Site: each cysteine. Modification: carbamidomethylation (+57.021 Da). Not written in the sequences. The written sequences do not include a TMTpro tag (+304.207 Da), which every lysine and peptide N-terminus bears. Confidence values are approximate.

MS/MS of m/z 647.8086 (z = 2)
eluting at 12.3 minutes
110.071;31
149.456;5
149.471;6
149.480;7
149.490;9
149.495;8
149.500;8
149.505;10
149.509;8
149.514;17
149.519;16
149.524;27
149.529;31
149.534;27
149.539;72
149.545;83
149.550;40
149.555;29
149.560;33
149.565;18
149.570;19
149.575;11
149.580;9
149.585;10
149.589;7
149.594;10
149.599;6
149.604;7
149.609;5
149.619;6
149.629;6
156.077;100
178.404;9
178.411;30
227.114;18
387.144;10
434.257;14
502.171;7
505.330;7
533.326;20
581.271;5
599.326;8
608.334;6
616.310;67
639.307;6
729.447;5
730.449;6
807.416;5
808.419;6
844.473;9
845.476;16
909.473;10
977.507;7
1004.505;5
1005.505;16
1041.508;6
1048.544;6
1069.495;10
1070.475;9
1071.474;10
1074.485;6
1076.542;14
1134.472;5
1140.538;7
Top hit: EVLM[Oxidation]DCAH (confidence 99%)
Monoisotopic mass: 1293.6018 Da | Backbone bonds with an ion: 6 of 7 | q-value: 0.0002 | Source protein: Coiled-coil domain-containing protein 25 (CCDC25, Q86WR0) | Location: 66-73 | Observed mass: 1293.603 Da
Fragment assignments: {"156.08": "y1", "227.11": "y2", "387.14": "y3", "502.17": "y4", "434.26": "b1", "533.33": "b2", "729.45": "b4-CH4SO", "844.47": "b5-CH4SO", "1004.51": "b6-CH4SO", "505.33": "a2", "110.07": "Imm-H"}

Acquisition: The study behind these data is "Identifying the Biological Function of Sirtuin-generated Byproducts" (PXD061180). organism=Homo sapiens. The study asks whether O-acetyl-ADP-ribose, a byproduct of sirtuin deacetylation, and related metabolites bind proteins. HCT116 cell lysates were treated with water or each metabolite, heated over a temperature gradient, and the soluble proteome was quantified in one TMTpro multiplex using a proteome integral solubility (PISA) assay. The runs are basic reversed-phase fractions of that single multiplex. Conditions of this sample: strain: HCT116; material: cell lysate; extract: soluble fraction after 48-58 °C heat gradient; multiplexed treatments: water control, O-acetyl-ADP-ribose, ADP-ribose, nicotinamide, NAD, AMP (1 mM each). For digestion, trypsin was used. Instrument: Orbitrap Fusion Lumos; fragmentation: HCD.